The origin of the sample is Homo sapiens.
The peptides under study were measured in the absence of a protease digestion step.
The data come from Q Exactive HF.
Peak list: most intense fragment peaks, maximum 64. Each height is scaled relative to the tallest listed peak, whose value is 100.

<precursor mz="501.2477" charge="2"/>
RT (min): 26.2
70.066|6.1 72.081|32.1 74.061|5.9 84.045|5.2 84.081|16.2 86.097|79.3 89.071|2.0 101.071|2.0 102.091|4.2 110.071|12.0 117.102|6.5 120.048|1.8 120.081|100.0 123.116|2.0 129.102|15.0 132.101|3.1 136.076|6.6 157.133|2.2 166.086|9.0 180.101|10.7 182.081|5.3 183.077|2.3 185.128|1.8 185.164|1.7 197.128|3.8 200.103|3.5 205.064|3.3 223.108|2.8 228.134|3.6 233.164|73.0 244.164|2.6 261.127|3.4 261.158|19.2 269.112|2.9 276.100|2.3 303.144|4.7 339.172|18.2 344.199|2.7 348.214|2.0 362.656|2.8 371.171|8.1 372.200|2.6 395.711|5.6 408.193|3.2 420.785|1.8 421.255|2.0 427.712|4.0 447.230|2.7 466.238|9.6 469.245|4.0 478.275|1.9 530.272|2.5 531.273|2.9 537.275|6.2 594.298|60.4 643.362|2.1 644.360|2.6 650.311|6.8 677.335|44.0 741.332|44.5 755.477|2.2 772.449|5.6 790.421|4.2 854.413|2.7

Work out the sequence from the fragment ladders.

The neutral mass calculated from the precursor m/z 501.2477 and charge 2+ is 1000.481 Da.

y ions: C-terminus first, starting mass water plus a proton (19.018):
y1 166.086: +147.068 = F
y2 223.108: +57.022 = G
y4 466.238: +243.130 = a mass that would fit D + K, or R + S
y5 537.275: +71.037 = A
y6 594.298: +57.023 = G
y7 741.332: +147.034 = M(+15.99)
y8 854.413: +113.081 = L/I
From the last y ion to the intact peptide (MH+): 147.08 = F

Here is the b series, read from the N-terminus and starting from a proton (1.007):
b2 261.158: +260.151 = a mass that would fit F + L/I
b3 408.193: +147.035 = M(+15.99)

Result: FLM(ox)GA{243.130}GF, incomplete where a mass is shown. L is written for L/I.

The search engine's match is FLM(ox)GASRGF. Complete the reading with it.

243.130: SR, 243.133 by calculation
The peptide's calculated mass is 1000.480 Da.

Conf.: very strong
Matched peaks: L/I immonium 86.097, F immonium 120.081, y1 166.086, int M(ox)G 205.064, y2 223.108, a2 233.164, int LM(ox) 261.127, b2 261.158, int M(ox)GA 276.100, y7-CH4SO++ 339.172, b3-CH4SO 344.199, y7-NH3++ 362.656, y7++ 371.171, int GASR 372.200, y8-CH4SO++ 395.711, b3 408.193, y8++ 427.712, y4 466.238, p-CH4SO++ 469.245, y5 537.275, y6 594.298, y7-CH4SO 677.335, y7 741.332, y8-CH4SO 790.421, y8 854.413